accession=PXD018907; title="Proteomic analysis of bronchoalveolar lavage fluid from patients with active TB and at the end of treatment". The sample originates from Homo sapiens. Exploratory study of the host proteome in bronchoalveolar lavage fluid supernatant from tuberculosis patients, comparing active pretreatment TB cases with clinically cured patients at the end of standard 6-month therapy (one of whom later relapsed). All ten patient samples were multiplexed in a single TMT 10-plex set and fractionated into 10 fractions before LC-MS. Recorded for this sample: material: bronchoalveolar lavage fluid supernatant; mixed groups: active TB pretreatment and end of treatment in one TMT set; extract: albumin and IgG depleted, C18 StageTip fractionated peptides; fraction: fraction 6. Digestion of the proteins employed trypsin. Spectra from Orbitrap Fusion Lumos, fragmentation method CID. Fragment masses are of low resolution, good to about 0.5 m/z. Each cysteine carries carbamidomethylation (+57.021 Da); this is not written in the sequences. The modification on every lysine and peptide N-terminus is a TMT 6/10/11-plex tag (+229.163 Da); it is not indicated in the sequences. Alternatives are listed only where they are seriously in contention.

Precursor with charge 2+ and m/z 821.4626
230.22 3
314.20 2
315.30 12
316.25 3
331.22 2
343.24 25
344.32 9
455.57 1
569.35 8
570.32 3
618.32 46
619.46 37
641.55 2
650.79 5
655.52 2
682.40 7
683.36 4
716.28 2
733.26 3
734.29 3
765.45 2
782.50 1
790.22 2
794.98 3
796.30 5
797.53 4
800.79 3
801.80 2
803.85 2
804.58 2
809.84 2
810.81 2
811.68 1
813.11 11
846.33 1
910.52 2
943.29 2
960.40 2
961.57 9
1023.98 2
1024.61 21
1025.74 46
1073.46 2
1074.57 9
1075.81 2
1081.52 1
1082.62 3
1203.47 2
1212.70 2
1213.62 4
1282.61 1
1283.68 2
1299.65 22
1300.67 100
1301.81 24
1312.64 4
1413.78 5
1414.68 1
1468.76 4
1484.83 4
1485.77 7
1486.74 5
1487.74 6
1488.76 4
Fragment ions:
| m/z | ion |
|---|---|
| 315.30 | a1 |
| 331.22 | y3 |
| 343.24 | b1 |
| 569.35 | b3 |
| 570.32 | b3 13C |
| 618.32 | y6 |
| 682.40 | b4 |
| 733.26 | y7 |
| 960.40 | y9 |
| 1024.61 | b7 |
| 1073.46 | y10 |
| 1212.70 | b9 |
| 1299.65 | y12 |
Proposed peptide: LPEINLDGMVGVR
Estimated confidence: confident, 99%
Formula: C69[13C]4H125N18[15N]O21S; Calculated mass: 1640.9123 Da; Matched intensity: 30%; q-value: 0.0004; Source protein: UPF0764 protein C16orf89 (C16orf89, Q6UX73); Residues: 54-66; Species: Homo sapiens